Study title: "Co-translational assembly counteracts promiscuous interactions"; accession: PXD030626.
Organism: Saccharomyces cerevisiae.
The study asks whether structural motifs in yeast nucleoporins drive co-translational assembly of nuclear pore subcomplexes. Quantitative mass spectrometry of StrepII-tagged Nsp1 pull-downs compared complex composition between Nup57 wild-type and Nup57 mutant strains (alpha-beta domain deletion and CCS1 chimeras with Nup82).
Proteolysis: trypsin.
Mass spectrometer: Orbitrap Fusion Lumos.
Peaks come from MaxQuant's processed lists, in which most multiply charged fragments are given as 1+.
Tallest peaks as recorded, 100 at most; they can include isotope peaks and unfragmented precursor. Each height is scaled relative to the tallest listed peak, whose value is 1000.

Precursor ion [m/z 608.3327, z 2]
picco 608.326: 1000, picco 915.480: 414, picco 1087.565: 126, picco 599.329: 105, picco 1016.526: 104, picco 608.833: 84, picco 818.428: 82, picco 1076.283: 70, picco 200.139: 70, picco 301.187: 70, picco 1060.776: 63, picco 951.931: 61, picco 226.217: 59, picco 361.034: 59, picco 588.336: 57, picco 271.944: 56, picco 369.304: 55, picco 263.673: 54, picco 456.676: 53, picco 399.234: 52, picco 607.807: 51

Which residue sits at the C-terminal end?
Lysine (K)

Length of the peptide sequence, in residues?
Length: 11 residues.

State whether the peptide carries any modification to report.
No modification to report.

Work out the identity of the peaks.
588.34	y5
818.43	y7
915.48	y8
1016.53	y9
1087.57	y10
200.14	b2
301.19	b3
599.33	precursor-18(2+)

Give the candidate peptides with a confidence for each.
KATPTELAQEK
How sure: 99%

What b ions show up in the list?
b2 and b3.

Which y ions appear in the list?
y5, y7, y8, y9 and y10.

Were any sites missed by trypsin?
Missed sites: 1, after K1.

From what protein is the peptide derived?
ADP-ribosylation factor guanine nucleotide-exchange factor SEC7 (SEC7, P11075), residues 1238 to 1248.